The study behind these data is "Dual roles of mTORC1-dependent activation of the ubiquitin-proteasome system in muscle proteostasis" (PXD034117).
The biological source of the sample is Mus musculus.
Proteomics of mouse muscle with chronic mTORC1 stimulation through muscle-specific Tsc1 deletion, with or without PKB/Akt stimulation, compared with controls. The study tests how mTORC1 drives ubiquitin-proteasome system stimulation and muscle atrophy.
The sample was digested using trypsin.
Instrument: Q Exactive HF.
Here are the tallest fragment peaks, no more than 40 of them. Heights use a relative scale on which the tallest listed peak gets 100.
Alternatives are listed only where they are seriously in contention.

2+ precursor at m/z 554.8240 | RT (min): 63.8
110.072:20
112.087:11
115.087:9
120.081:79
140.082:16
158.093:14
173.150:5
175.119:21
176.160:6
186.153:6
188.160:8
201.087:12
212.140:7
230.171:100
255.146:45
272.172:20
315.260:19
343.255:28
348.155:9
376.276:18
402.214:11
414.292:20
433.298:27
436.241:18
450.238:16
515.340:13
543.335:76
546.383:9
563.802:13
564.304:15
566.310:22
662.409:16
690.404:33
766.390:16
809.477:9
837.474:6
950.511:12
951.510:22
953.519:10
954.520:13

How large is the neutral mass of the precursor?
That works out to 1107.633 Da: (m/z − 1.00728) × 2.

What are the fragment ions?
112.087 imm R-NH3, 120.081 imm F, 158.093 y1-NH3, 175.119 y1, 201.087 int. AE, 230.171 whole tag, 255.146 y2-NH3, 272.172 y2, 315.260 a1, 343.255 b1, 348.155 int. AEF, 402.214 y3-NH3, 414.292 b2, 515.340 a3, 543.335 b3, 566.310 y4, 662.409 a4, 690.404 b4, 766.390 y6, 809.477 a5, 837.474 b5

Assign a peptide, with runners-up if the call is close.
[TMT6plex]-IAEFFPR (firm, 99%)